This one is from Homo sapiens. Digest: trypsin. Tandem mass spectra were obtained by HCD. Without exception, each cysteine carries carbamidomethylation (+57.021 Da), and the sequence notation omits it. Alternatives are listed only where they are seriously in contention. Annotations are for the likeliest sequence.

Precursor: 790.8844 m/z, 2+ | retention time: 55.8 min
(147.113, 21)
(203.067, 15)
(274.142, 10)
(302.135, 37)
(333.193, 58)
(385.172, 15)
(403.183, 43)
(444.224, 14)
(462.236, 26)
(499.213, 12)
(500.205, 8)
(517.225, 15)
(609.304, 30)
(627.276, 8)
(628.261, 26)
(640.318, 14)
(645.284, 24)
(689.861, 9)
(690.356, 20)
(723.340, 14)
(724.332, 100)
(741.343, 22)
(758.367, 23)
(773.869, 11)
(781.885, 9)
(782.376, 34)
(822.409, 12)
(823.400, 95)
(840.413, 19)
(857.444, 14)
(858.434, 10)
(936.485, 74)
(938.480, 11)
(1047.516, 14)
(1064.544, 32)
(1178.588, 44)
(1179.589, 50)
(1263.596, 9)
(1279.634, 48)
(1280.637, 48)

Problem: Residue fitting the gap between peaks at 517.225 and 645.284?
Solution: The step is 128.059; glutamine (Q) has residue mass 128.059 and matches it.

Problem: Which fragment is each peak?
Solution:
y(1) +K	147.113
y(2) +W	333.193
y(3) +Q(+0.98)	462.236
y(4) +F	609.304
y(5) +D	724.332
y(6) +V	823.400
y(7) +L	936.485
y(8) +Q	1064.544
y(9) +N	1178.588
y(10) +T	1279.634
y(10)++	640.318
y(11)++ +V	689.861
b(2) +SD	203.067
b(3) +V	302.135
b(4) +T	403.183
b(5) +N	517.225
b(6) +Q	645.284
b(7) +L	758.367
b(8) +V	857.444
y(3)-H2O	444.224
y(8)-NH3	1047.516
b(4)-H2O	385.172
b(5)-H2O	499.213
b(5)-NH3	500.205
b(6)-H2O	627.276
b(6)-NH3	628.261
b(7)-NH3	741.343
b(8)-NH3	840.413
a(3)	274.142
prec-H2O++	781.885
prec-NH3++	782.376
y(9) M+1	1179.589
y(10) M+1	1280.637

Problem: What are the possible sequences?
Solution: SDVTNQLVDFQ(+0.98)WK (very strong, 99%)

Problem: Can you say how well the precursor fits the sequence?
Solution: Computed m/z 790.8832, giving +1.5 ppm error.

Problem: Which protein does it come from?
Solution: COMM domain-containing protein 6 (COMMD6, Q7Z4G1), residues 13 to 25.

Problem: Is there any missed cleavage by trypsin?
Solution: Missed sites: 0.

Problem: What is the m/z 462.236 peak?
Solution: The peak at m/z 462.236 comes from y(3), that is, the last 3 residues (QWK), charge 1+.